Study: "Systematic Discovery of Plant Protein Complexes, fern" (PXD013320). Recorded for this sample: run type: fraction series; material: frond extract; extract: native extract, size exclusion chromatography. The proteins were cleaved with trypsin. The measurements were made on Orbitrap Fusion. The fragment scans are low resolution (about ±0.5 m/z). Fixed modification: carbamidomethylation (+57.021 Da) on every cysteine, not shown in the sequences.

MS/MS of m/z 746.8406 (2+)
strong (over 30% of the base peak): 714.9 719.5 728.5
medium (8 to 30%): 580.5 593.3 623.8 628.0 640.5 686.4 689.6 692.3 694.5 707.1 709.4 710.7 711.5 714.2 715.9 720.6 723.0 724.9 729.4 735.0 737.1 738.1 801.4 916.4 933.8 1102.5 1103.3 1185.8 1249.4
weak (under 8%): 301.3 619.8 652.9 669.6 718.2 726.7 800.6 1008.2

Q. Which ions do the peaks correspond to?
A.
* 301.3 = y3
* 686.4 = y7
* 801.4 = y8
* 916.4 = y9
* 1102.5 = y10
* 689.6 = y12++
* 692.3 = b5
* 1249.4 = y11 or b11
* 738.1 = prec-H2O++

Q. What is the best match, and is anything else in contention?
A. DKM[+15.9949]WDDGNTLGPK - 99%

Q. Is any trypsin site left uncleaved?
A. 1 skipped, after K2.